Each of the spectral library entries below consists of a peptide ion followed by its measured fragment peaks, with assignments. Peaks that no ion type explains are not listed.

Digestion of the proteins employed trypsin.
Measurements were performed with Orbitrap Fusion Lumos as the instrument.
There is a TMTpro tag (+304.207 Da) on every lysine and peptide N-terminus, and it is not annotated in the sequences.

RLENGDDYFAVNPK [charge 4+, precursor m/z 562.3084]
120.081	20	immonium F
136.076	5	immonium Y
214.119	2	VN internal
274.690	24	y2++
305.214	7	whole tag
323.199	2	y3-NH3++
331.711	2	y3++
451.320	29	y1
495.271	9	b6++
548.373	55	y2
552.783	100	b7++
634.315	84	b8++
662.416	7	y3
707.849	70	b9++
743.367	53	b10++
1087.534	2	b7-NH3
1104.559	9	b7
1267.624	7	b8
1414.686	2	b9
1485.736	2	b10
Est. probability: 0.99

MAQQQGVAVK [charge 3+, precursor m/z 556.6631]
186.087	5	QG internal
200.102	4	AQ internal
228.134	3	GVA internal
257.124	10	QQ internal
305.214	7	whole tag
314.146	4	QQG internal
408.259	5	a1
436.254	56	b1
451.319	100	y1
479.296	5	a2
507.291	83	b2
550.388	64	y2
603.417	1	y3-H2O
607.355	12	a3
621.424	98	y3
635.350	97	b3
720.493	11	y4
735.412	6	a4
745.393	2	b4-H2O
746.381	2	b4-NH3
763.408	42	b4
777.513	23	y5
863.471	2	a5
888.545	3	y6-NH3
891.467	8	b5
905.574	2	y6
931.460	10	b6-NH3
948.488	26	b6
Est. probability: 0.99

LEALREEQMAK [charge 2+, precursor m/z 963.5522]
305.213	21	whole tag
451.320	42	y1
522.359	14	y2
547.341	22	b2
653.398	12	y3
690.387	33	y9++
892.483	10	y5-H2O
954.547	21	precursor-H2O++
955.035	100	precursor-NH3++
1145.650	20	b7
1379.766	18	y9
1404.751	17	b9
1475.774	25	b10
Est. probability: 0.99